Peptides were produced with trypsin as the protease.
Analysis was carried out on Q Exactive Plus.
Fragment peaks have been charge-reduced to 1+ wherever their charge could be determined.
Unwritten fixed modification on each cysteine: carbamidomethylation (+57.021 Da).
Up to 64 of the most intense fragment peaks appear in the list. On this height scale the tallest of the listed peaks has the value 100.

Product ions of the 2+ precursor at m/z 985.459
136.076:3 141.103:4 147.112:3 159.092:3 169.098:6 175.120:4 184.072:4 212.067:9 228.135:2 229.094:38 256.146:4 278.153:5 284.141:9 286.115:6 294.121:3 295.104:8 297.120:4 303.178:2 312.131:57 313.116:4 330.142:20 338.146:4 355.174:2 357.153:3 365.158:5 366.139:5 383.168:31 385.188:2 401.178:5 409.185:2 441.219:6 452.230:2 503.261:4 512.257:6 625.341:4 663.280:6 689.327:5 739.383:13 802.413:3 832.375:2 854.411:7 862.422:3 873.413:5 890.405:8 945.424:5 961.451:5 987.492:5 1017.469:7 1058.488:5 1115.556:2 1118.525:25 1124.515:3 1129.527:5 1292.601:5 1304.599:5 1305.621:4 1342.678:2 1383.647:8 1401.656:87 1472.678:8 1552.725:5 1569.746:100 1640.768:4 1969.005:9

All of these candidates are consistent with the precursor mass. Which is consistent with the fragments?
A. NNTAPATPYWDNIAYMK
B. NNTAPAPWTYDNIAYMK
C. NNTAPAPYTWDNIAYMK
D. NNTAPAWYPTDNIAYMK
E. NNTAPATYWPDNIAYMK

Candidate B, NNTAPAPWTYDNIAYMK. Series b and y, matched ions: 14 for A, 17 for B, 15 for C, 14 for D and 14 for E.

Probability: 0.99
Explained peaks:
| m/z | ion |
|---|---|
| 136.076 | Y immonium |
| 141.103 | internal AP-CO |
| 147.112 | y1 |
| 159.092 | W immonium |
| 169.098 | internal AP |
| 212.067 | b2-NH3 |
| 228.135 | internal NI |
| 229.094 | b2 |
| 256.146 | internal PW-CO |
| 278.153 | y2 |
| 284.141 | internal PW |
| 312.131 | b3-H2O |
| 313.116 | b3-NH3 |
| 330.142 | b3 |
| 383.168 | b4-H2O |
| 385.188 | internal PWT |
| 401.178 | b4 |
| 441.219 | y3 |
| 452.230 | internal PAPW |
| 512.257 | y4 |
| 625.341 | y5 |
| 663.280 | internal PWTYD |
| 739.383 | y6 |
| 854.411 | y7 |
| 862.422 | y15-H2O^2+ |
| 1017.469 | y8 |
| 1118.525 | y9 |
| 1304.599 | y10 |
| 1383.647 | y11-H2O |
| 1401.656 | y11 |
| 1472.678 | y12 |
| 1552.725 | y13-NH3 |
| 1569.746 | y13 |
| 1640.768 | y14 |